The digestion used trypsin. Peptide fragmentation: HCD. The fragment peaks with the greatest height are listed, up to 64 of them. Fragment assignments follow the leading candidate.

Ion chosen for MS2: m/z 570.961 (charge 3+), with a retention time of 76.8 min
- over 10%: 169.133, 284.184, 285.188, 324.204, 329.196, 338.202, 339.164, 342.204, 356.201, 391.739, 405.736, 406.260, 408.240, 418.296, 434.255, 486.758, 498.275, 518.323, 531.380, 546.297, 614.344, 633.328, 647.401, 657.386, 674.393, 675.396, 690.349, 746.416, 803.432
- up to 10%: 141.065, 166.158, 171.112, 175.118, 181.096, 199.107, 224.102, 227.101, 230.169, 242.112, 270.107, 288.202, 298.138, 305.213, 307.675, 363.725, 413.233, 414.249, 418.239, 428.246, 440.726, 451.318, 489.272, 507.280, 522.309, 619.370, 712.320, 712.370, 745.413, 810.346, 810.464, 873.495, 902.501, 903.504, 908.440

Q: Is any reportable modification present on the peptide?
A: Yes, this peptide has a TMTpro tag on the N-terminus and phosphorylation on T3.

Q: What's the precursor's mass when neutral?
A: Subtract 1.00728 from the m/z and multiply the result by 3: 1709.861 Da.

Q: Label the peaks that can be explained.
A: y1 at 175.118, whole tag at 305.213, a1 at 406.260, y4 at 418.239, b1 at 434.255, y5 at 489.272, y6 at 546.297, b3-H3PO4 at 614.344, y7 at 633.328, y8 at 690.349, b3 at 712.320, y9 at 803.432, b5-H3PO4 at 810.464, y10 at 902.501, b5 at 908.440

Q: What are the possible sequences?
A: (+304.21)-EPT(+79.97)PVLGSGASVGR (prob. 0.99)

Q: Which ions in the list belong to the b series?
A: b1, b3 and b5.